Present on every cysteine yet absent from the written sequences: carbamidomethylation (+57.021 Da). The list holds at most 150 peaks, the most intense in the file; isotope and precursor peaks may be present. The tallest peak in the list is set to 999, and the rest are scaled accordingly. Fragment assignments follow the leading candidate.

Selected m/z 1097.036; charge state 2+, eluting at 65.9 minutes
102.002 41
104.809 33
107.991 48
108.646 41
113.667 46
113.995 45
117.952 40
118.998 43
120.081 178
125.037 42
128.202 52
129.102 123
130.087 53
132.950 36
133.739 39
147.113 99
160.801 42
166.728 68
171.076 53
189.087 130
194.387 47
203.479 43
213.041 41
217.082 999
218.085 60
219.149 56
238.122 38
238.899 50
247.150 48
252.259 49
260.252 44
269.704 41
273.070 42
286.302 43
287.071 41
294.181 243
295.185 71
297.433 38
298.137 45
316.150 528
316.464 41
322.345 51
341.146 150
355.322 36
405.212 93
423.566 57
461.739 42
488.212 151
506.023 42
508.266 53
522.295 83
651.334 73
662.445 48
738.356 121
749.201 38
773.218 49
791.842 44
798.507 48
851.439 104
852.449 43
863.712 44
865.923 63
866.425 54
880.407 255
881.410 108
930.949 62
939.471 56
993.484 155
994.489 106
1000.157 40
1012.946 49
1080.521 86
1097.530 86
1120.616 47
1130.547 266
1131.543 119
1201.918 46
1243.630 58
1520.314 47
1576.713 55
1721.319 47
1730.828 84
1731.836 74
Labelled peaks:
m/z 147.113: y1 +K
m/z 294.181: y2 +F
m/z 522.295: y4 +VE
m/z 651.334: y5 +E
m/z 880.407: y8 +GGD
m/z 993.484: y9 +L
m/z 1130.547: y10 +H
m/z 1243.630: y11 +I
m/z 1730.828: y15
m/z 865.923: y15++
m/z 217.082: b2 +SE
m/z 316.150: b3 +V
m/z 129.102: y1-H2O
m/z 130.087: y1-NH3
m/z 405.212: y3-H2O
m/z 930.949: y16-NH3++
m/z 298.137: b3-H2O
m/z 189.087: a2
m/z 341.146: internal-PDQ
m/z 488.212: internal-FPDQ
m/z 738.356: internal-PDQFIH
m/z 120.081: immonium F
m/z 218.085: b2 isotope
m/z 295.185: y2 isotope
m/z 866.425: y15++ isotope
m/z 881.410: y8 isotope
m/z 994.489: y9 isotope
m/z 1131.543: y10 isotope
m/z 1731.836: y15 isotope
ID: SEVFPDQFIHLGGDEVEFK, confident
Modifications: none
Chemical formula: C101H145N23O32
Species: Homo sapiens
Residues whose order the peaks leave open: S1-E2, P5-F8, G12-D14, V16-E17

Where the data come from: Sample origin: Homo sapiens. Tandem mass spectra were obtained by HCD.